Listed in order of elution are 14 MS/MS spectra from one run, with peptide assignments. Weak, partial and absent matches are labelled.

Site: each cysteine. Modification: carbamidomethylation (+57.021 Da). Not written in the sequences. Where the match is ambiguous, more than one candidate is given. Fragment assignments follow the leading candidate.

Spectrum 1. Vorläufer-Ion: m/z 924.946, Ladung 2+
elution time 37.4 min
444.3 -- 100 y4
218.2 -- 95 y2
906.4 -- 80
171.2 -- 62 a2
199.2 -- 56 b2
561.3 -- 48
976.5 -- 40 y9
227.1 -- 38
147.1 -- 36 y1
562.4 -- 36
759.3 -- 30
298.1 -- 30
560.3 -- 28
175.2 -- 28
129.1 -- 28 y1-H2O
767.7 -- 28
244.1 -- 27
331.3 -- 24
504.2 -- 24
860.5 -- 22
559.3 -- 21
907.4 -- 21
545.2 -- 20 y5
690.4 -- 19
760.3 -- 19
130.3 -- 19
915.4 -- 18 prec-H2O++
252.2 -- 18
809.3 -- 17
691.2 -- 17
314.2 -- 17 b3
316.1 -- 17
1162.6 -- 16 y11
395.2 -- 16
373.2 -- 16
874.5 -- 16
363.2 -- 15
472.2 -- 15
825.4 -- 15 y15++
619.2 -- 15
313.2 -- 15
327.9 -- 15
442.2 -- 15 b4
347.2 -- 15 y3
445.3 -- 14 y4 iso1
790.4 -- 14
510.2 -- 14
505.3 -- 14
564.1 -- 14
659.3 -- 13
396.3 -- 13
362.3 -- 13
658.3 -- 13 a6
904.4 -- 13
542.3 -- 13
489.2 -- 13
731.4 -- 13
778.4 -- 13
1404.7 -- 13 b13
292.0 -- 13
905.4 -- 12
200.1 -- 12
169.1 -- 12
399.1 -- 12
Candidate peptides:
  VVDQEDADGRFATPEAK via the M+1 peak [99%]
Molecular formula: C78H122N22O30
Monoisotopic mass: 1846.8697 Da

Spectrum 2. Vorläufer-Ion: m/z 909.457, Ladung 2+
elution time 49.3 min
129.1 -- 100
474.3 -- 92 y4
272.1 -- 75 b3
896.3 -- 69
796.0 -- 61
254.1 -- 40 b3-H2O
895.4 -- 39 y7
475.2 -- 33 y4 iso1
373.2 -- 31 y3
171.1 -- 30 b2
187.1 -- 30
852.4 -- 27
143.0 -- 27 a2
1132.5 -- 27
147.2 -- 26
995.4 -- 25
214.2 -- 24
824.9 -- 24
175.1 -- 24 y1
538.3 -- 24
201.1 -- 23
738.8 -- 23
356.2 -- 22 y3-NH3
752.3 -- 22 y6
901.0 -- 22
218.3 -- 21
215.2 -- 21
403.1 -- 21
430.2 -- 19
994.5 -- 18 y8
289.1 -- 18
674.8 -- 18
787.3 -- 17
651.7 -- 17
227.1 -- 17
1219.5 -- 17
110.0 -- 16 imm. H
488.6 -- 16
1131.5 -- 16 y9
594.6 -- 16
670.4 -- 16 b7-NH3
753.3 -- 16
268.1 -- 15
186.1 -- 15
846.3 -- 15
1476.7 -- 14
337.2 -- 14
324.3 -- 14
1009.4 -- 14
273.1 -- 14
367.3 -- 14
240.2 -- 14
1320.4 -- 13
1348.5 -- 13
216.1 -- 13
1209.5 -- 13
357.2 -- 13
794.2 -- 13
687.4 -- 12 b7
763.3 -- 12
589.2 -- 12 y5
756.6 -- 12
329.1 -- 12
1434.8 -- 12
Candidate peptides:
  GITINTSHVE[Methyl]YDTPTR [90%]
Molecular formula: C78H124N22O28
Monoisotopic mass: 1816.8955 Da

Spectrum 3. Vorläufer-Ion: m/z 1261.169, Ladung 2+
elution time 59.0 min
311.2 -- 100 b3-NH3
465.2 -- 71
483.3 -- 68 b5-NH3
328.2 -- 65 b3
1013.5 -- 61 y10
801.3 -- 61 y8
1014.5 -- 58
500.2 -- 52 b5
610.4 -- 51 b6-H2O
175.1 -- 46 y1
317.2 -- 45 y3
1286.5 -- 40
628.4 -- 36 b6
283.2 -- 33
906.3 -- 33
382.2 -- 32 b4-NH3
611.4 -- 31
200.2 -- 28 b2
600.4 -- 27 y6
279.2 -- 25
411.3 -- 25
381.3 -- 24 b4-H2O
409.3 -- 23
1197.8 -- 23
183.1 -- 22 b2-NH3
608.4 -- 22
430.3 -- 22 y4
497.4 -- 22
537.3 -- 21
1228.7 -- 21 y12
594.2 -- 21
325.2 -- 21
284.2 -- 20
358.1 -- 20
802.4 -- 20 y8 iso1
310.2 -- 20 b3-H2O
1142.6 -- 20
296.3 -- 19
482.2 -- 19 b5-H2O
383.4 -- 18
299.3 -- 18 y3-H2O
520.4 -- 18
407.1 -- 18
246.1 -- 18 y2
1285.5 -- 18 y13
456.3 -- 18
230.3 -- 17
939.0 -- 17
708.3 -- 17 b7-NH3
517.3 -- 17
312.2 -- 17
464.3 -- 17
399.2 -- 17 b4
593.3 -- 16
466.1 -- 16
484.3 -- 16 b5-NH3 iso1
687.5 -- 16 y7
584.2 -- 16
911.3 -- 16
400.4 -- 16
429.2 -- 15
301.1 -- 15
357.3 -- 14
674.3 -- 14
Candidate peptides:
  QAQATQPVVIQAGSQPDNSAVIAAR via the M+1 peak [98%]
Molecular formula: C106H178N34O37
Monoisotopic mass: 2519.3092 Da

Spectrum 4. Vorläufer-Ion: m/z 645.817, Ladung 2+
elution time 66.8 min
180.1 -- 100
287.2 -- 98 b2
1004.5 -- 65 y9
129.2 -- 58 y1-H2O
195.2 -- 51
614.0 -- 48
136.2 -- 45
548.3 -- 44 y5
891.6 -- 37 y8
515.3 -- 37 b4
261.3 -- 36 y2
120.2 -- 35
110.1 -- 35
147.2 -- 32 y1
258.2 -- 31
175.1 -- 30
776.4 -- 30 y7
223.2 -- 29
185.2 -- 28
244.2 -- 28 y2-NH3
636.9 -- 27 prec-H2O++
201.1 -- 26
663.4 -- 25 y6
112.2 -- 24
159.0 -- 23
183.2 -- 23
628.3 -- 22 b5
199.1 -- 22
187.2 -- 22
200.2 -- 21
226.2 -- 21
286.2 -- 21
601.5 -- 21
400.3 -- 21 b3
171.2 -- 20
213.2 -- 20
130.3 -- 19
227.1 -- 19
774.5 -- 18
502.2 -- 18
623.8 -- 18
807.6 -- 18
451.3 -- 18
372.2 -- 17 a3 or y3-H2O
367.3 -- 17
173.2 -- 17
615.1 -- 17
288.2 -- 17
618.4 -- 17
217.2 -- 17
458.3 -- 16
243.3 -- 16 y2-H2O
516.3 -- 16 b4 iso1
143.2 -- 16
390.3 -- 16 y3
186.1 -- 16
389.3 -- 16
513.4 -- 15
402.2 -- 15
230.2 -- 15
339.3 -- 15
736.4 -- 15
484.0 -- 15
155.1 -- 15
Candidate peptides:
  [Acetyl]-IMIDLDGTENK [85%]
Molecular formula: C54H91N13O21S
Monoisotopic mass: 1289.6173 Da

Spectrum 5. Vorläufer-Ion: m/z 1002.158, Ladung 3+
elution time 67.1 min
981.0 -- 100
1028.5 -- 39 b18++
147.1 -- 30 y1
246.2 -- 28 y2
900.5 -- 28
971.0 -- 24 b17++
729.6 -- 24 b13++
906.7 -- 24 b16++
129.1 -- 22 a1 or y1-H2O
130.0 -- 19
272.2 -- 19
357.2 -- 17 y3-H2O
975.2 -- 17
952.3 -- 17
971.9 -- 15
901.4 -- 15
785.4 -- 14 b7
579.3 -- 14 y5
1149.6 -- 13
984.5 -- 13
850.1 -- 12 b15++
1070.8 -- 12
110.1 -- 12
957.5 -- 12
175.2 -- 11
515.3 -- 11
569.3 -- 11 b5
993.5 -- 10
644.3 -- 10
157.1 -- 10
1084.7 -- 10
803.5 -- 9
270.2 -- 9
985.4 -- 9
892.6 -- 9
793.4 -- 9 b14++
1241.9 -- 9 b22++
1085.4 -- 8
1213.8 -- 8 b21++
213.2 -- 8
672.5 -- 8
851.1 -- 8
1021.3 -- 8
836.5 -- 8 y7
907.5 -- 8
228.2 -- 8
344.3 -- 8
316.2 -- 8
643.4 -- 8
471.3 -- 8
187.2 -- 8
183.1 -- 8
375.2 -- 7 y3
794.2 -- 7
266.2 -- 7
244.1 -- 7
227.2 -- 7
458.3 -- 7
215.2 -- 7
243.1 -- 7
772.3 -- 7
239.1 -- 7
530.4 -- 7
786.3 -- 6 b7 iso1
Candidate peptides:
  RAVIESENSAERDQLLEN[Deamidated]LQEGM[Oxidation]EVK [65%]
  RAVIESEN[Deamidated]SAERDQLLENLQEGM[Oxidation]EVK [30%]
Same sequence; the site is what is uncertain.

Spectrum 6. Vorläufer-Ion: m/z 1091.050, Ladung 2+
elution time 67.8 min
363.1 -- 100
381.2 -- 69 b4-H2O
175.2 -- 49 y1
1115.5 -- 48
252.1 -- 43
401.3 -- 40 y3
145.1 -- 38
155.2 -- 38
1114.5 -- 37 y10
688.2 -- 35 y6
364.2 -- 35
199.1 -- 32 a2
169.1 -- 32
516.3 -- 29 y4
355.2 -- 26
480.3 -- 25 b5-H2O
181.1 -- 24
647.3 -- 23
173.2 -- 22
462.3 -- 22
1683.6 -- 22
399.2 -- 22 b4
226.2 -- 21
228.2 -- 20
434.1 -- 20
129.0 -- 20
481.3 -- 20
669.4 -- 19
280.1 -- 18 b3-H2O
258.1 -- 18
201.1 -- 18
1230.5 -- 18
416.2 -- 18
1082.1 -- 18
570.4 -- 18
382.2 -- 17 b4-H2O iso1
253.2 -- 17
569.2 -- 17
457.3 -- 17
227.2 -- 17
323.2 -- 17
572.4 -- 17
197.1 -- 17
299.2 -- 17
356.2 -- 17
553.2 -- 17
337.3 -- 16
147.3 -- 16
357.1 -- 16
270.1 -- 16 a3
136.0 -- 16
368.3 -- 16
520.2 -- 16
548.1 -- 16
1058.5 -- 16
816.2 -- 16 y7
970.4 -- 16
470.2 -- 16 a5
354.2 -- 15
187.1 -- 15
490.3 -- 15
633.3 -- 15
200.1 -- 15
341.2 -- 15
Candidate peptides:
  EPATVPEQVDGIQQGDDILR via the M+1 peak [75%]
  EPATVPEQVDGIQ[Deamidated]QGDDILR [10%]
The 1 Da shift has two readings: isotope or deamidation.

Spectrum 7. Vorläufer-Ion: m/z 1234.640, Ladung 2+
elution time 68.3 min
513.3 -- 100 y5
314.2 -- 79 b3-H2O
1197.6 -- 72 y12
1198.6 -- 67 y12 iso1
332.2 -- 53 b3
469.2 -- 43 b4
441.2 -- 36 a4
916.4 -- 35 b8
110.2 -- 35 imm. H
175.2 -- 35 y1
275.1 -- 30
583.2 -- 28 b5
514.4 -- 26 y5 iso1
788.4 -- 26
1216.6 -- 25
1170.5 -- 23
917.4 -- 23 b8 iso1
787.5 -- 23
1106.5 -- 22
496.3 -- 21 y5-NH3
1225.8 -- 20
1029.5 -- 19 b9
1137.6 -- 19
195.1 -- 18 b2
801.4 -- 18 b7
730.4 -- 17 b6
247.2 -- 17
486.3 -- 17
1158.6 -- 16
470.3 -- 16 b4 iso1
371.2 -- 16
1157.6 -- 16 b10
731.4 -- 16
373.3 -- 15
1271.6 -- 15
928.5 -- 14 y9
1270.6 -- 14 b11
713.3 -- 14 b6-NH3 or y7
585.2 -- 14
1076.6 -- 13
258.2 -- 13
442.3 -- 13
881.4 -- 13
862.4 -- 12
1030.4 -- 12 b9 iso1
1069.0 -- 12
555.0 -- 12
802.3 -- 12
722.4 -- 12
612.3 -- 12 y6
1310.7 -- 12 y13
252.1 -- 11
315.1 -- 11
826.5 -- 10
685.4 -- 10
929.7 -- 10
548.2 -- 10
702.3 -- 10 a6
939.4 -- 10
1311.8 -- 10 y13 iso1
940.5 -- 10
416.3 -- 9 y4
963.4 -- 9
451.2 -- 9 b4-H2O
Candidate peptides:
  GHHHNFADLQIPTASQTVPGIAR via the M+1 peak [98%]
Molecular formula: C108H167N35O32
Monoisotopic mass: 2466.2516 Da
Protein: Uncharacterized protein (SPN3US_0169, G5DER2)
Protein positions: 495-517

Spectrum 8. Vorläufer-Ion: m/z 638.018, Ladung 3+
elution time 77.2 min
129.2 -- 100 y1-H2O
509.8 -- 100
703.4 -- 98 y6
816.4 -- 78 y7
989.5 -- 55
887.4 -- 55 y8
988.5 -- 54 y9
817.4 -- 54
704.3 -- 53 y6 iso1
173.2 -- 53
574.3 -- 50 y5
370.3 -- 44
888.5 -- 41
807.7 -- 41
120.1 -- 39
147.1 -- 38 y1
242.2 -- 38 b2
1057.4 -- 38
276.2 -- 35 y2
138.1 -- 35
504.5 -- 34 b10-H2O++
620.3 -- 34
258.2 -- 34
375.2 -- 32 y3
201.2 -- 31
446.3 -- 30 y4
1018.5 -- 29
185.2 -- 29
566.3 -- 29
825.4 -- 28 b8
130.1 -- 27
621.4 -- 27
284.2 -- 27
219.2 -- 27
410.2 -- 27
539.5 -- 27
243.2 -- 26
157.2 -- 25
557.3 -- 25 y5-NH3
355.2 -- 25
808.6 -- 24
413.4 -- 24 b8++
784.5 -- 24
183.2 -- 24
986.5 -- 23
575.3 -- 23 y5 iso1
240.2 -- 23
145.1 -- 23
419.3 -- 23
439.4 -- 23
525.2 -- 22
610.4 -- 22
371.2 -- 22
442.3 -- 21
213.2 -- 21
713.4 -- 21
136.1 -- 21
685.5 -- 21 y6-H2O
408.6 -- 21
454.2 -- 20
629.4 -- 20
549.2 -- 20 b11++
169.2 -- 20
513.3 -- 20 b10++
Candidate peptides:
  LKQ[Deamidated]PANATVTAIEQAVEK [55%]
  LKQPAN[Deamidated]ATVTAIEQAVEK [40%]
Same sequence; the site is what is uncertain.

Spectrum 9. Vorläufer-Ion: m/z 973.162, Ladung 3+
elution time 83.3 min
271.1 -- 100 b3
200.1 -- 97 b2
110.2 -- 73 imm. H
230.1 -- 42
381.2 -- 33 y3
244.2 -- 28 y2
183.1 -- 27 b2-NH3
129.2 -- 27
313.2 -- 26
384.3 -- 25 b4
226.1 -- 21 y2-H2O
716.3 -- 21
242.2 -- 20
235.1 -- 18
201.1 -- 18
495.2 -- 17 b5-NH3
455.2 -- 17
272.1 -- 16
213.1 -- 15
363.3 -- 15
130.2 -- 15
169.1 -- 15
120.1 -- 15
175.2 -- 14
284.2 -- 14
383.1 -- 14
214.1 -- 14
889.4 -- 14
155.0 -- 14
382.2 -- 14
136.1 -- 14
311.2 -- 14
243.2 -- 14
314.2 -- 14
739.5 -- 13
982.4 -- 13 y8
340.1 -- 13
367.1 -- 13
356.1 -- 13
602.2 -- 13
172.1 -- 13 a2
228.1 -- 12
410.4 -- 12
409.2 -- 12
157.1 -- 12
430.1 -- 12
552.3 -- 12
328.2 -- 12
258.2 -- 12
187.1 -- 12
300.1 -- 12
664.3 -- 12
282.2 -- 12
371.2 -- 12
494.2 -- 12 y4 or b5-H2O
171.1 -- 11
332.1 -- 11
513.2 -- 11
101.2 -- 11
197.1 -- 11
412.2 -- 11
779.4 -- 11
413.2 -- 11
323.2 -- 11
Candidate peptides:
  AQALQAAVEGNVNHMWTISCLQLHPK via the M+1 peak [85%]
Molecular formula: C127H202N38O37S2
Monoisotopic mass: 2915.4535 Da

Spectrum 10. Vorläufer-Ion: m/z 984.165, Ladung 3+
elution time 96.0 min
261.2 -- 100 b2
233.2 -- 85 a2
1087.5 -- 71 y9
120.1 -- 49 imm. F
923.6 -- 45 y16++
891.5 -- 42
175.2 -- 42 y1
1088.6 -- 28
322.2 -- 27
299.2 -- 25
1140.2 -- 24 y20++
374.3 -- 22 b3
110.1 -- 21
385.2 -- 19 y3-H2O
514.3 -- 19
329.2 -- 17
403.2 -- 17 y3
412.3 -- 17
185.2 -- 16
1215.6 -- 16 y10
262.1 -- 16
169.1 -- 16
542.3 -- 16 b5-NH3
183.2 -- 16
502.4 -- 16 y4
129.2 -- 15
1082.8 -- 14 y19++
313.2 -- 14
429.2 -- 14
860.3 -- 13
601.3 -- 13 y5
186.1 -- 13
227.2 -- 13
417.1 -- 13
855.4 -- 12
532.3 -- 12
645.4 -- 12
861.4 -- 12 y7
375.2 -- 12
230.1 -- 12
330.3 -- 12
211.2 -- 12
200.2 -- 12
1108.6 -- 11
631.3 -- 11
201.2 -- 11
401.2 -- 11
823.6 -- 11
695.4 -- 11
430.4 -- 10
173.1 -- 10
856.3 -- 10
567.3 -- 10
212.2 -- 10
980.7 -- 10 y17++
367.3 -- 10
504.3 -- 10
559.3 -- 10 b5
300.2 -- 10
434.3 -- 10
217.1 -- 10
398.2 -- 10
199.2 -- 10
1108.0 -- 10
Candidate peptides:
  FLLANLN[Deamidated]GFNPATDM[Oxidation]VKPEEMVVLDR [90%]
  FLLANLNGFN[Deamidated]PATDM[Oxidation]VKPEEMVVLDR [10%]
Same sequence; the site is what is uncertain.
Molecular formula: C131H208N32O41S2
Monoisotopic mass: 2949.4616 Da

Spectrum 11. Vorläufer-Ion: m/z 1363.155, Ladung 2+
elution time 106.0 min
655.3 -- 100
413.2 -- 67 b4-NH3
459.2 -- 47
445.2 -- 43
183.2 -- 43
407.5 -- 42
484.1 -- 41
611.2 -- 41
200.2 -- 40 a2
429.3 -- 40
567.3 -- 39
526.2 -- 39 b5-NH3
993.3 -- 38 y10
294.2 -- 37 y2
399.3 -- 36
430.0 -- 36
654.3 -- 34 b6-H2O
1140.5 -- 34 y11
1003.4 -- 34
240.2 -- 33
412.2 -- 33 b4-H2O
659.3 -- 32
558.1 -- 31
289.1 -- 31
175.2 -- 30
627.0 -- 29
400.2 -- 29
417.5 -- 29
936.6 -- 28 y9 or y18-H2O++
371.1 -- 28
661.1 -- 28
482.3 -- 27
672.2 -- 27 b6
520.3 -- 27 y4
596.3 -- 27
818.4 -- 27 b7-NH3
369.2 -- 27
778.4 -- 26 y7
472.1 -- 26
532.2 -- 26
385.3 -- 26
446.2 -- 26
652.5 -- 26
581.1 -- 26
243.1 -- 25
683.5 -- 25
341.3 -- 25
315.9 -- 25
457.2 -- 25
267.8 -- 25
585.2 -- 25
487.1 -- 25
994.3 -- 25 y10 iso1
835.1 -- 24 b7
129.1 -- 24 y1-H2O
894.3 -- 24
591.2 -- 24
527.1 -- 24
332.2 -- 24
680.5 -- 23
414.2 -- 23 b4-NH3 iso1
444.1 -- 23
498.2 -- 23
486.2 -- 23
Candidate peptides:
  QVSDLEYALCNSFGFGGTNGSLIFK via the M+1 peak [90%]
Molecular formula: C122H182N30O39S
Monoisotopic mass: 2723.2901 Da

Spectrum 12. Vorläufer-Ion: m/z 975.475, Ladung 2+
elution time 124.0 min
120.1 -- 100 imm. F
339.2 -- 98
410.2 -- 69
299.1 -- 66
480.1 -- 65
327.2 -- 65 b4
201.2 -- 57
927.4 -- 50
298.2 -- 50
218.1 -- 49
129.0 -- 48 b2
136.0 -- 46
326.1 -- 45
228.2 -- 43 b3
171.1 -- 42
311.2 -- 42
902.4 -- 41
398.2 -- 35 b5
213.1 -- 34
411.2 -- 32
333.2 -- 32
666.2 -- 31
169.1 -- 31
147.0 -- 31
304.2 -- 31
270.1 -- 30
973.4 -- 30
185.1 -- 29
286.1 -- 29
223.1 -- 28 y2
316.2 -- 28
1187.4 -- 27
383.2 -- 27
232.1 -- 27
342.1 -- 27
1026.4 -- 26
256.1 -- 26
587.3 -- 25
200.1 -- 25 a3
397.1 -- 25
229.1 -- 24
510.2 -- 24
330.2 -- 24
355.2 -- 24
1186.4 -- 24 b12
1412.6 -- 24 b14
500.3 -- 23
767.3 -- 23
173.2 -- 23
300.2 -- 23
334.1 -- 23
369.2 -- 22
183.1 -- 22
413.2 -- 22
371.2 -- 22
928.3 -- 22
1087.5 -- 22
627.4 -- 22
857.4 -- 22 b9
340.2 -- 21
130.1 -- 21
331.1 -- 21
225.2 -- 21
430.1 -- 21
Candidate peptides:
  AGVVASQ[Deamidated]DQVDDLLDSLGF [35%]
  AGVVASQDQ[Deamidated]VDDLLDSLGF [30%]
Same sequence; the site is what is uncertain.

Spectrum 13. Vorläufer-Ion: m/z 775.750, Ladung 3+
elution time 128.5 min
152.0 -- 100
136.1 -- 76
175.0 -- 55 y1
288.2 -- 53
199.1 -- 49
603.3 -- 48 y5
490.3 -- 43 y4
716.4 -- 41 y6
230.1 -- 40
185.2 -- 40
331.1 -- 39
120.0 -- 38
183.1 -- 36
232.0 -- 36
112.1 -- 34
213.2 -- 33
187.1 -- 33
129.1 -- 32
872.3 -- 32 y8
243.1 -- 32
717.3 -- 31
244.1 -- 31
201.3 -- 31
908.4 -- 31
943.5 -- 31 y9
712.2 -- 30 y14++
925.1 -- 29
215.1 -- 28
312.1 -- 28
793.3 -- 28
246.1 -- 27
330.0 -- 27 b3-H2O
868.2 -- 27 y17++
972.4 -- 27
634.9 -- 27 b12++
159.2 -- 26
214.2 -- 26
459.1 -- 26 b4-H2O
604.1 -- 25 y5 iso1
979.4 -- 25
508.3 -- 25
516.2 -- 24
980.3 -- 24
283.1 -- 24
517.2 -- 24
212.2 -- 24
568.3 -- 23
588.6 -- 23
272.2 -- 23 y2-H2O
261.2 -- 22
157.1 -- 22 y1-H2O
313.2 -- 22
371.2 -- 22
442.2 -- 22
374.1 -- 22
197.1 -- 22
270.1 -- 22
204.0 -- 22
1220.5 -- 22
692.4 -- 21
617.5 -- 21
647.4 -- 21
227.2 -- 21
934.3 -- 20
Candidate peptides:
  ESMEIIQAHGATLAGVLISLDR via the M+1 peak [90%]
Molecular formula: C100H170N28O33S
Monoisotopic mass: 2323.2206 Da

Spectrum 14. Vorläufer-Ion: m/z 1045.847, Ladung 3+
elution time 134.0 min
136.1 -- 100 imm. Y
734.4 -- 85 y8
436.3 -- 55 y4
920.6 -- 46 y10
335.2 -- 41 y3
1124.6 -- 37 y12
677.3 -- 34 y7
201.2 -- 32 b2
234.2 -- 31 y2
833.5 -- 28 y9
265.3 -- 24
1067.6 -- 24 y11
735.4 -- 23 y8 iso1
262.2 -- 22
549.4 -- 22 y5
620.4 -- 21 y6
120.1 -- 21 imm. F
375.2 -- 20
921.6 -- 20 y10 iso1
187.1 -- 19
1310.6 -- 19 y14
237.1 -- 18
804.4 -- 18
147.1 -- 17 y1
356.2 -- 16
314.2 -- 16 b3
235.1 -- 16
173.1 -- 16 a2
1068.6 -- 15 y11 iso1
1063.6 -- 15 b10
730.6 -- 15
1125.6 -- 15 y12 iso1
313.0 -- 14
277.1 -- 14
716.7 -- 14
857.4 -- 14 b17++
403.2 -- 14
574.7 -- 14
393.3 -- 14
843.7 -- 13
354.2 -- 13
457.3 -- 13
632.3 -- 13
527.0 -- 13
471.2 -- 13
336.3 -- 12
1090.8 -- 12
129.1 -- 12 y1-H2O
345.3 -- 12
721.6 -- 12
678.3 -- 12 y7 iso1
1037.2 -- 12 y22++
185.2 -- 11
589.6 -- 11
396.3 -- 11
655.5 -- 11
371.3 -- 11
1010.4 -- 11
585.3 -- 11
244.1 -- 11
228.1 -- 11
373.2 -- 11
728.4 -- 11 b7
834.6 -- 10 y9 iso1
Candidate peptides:
  SLLNQN[Deamidated]GDGYGGSLTYAIGEGFSVGGAITTSK [75%]
  SLLN[Deamidated]QNGDGYGGSLTYAIGEGFSVGGAITTSK [15%]
  SLLNQ[Deamidated]NGDGYGGSLTYAIGEGFSVGGAITTSK [10%]
Same sequence; the site is what is uncertain.

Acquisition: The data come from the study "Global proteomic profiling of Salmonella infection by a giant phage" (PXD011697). organism=Salmonella phage SPN3US. Sample conditions: material: cells; medium: M9CA medium with glucose. Enzyme used for proteolysis: trypsin. Measured on Orbitrap Fusion Lumos. MS2 resolution: low (0.5 m/z tolerance).